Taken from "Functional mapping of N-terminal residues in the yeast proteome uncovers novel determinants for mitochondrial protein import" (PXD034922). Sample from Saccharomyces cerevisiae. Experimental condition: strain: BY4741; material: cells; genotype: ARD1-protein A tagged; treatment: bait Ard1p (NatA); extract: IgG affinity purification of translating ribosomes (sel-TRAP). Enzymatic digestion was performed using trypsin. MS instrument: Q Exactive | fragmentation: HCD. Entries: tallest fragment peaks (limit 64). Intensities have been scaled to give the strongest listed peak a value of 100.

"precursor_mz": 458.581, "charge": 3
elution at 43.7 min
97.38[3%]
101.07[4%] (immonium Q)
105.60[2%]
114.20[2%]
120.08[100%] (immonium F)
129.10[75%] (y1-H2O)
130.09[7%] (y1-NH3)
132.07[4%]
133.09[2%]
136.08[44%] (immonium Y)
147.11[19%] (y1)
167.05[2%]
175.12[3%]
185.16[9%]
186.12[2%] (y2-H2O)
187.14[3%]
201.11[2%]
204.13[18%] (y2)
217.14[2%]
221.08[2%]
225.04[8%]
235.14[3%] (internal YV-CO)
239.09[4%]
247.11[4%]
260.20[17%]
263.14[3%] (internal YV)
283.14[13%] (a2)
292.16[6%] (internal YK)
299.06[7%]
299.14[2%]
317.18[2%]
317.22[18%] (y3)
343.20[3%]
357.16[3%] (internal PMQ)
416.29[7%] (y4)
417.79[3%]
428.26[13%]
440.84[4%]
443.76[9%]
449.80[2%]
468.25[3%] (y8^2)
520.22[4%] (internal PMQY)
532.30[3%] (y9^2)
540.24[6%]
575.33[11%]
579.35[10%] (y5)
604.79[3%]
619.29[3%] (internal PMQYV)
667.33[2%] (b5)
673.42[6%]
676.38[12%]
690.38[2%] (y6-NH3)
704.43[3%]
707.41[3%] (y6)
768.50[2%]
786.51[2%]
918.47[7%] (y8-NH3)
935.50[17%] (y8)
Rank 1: FYKPMQYVLGK [very high, 99%]
Elemental formula: C67H100N14O15S | Theoretical neutral mass: 1372.7213 Da | Intensity explained: 70% | Bonds covered: 8 of 10 | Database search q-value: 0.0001 | Protein: rRNA biogenesis protein RRP5 (RRP5, Q05022) | Protein positions: 1220-1230 | Species: Saccharomyces cerevisiae | Precursor neutral mass: 1372.721 Da